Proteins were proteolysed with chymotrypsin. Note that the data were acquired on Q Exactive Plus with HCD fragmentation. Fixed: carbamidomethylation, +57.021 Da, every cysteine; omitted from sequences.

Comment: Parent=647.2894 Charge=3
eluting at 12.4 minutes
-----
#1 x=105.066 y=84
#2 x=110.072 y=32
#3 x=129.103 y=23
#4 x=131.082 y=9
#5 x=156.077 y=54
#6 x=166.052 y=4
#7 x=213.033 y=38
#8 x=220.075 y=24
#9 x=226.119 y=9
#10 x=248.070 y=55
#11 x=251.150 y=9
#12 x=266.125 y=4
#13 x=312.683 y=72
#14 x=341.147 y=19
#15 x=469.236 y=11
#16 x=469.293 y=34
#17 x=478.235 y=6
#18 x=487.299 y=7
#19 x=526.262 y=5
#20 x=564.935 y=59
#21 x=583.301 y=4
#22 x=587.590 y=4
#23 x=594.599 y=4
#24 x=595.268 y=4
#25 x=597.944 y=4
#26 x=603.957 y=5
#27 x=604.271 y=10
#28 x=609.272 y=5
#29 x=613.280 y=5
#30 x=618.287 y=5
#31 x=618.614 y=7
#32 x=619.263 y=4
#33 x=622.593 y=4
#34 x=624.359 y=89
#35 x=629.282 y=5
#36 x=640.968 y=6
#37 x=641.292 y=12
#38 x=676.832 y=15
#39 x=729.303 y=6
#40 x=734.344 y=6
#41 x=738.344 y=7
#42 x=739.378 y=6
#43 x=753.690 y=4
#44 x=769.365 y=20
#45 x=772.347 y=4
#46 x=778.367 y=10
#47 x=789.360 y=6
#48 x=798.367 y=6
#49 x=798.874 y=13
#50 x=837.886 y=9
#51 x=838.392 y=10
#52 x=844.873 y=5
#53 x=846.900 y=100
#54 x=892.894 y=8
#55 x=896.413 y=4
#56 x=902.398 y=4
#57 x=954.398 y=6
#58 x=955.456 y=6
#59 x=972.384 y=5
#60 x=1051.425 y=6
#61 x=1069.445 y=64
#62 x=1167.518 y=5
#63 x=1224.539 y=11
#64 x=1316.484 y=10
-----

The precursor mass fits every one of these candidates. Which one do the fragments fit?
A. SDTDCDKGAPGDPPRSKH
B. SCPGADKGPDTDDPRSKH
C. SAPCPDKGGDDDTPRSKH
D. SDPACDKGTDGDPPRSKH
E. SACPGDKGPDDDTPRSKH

Best fit: B

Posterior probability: 99%
Fragment annotation:
110.072 imm(H)
156.077 y1
220.075 a2
226.119 internal-PGA
248.070 b2
312.683 y5++
341.147 internal-PGAD
469.236 y8-H2O++
478.235 y8++
526.262 internal-PGADKG
564.935 y16+++
604.271 y11-NH3++
624.359 y5
641.292 precursor-H2O+++
676.832 y12++
734.344 y13++
739.378 y6
789.360 y15-H2O++
798.367 y15++
837.886 y16-H2O++
838.392 y16-NH3++
846.900 y16++
892.894 b17++
955.456 y8
1069.445 b11-NH3
1167.518 y10
1224.539 y11
1316.484 b13